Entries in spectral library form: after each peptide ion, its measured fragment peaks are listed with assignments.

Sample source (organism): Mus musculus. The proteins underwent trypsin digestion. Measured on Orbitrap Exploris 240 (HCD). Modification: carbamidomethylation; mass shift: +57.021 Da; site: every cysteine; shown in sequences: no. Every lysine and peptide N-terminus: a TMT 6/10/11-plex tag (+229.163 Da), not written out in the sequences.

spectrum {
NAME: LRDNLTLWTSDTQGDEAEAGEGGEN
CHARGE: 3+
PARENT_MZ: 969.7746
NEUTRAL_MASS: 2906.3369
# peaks
110.0697 15, 115.0486 26 y1-H2O, 133.0589 77 y1, 159.0741 13 internal-GE-CO, 159.0893 51 W immonium
181.0580 16, 187.0685 59 internal-GE, 198.0843 14, 201.0838 21 internal-EA, 227.0627 30
228.1038 27, 230.1663 36 intact tag, 244.0892 98 y2-H2O, 245.0731 17 y2-NH3, 262.0818 24
262.0993 16 y2, 284.0835 15, 301.1104 27 y3-H2O, 333.1172 16, 376.1407 17 y4
376.2708 27, 402.1560 14 internal-DTQG, 412.1400 15, 457.7792 16, 462.7697 16 b6-H2O++
471.7758 37 b6++, 477.3167 17, 514.3190 18, 528.3161 55 b7++, 576.3827 18
607.3581 18, 614.3736 21 b3, 621.3549 33 b8++, 662.8718 14 b9-H2O++, 671.8781 20 b9++
672.3761 30 b9++ iso1, 715.3931 18 b10++, 728.4151 14 b4, 762.4445 15, 763.8980 17 b11-H2O++
772.9042 100 b11++, 814.4237 20 b12-H2O++, 823.4261 23 b12++, 841.4946 19 b5, 849.4727 17
887.4547 26 b13++, 924.5319 13 b6-H2O, 925.5208 16 b6-NH3, 942.5447 26 b6, 946.5294 32
964.4717 15 b15-H2O++, 964.9725 20 b15-NH3++, 973.4789 61 b15++, 1024.0032 15, 1027.6296 46 a7
1037.9957 28 b16++, 1038.6003 14 b7-NH3, 1055.6229 74 b7, 1073.5188 18 b17++, 1138.5455 22
1213.7024 28 a8, 1241.7007 33 b8, 1342.7477 15 b9, 1544.8002 32 b11
}
Estimated confidence: very high